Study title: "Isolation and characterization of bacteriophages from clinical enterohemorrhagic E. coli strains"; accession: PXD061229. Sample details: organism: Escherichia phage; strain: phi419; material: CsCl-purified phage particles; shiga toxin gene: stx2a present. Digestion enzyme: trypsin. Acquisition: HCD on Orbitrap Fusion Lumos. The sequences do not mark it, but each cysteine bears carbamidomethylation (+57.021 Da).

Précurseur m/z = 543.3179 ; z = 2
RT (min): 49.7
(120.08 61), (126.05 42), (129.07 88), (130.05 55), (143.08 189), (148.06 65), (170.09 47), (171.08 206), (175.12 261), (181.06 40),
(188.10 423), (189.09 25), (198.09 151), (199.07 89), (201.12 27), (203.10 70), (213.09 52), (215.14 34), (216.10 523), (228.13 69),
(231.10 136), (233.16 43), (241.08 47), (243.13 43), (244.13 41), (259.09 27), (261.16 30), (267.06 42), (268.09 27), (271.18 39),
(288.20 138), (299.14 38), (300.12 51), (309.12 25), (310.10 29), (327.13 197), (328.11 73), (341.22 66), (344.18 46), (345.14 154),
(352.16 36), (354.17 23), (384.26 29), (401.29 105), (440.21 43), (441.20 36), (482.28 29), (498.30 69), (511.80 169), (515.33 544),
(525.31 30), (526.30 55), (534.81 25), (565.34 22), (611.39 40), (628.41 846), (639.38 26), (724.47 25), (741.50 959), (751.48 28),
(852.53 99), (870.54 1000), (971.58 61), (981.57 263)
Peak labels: y1 = 175.12, a2 = 188.10, b2-H2O = 198.09, b2-NH3 = 199.07, internal TE-CO = 203.10, internal TE-H2O = 213.09, internal EL-CO = 215.14, b2 = 216.10, internal LN = 228.13, internal TE = 231.10, internal EL = 243.13, y2-NH3 = 271.18, y2 = 288.20, b3-H2O = 327.13, b3-NH3 = 328.11, internal LLN = 341.22, internal TEL = 344.18, b3 = 345.14, y3-NH3 = 384.26, y3 = 401.29, b4-H2O = 440.21, b4-NH3 = 441.20, y4-NH3 = 498.30, y4 = 515.33, y5-NH3 = 611.39, y5 = 628.41, y6-NH3 = 724.47, y6 = 741.50, y7-H2O = 852.53, y7 = 870.54, y8 = 971.58
Leading candidate: NTELLNLLR
Reliability: 99%
Calculated monoisotopic mass: 1084.6241 Da
Error: -2.6 ppm
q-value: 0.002
Precursor neutral mass: 1084.621 Da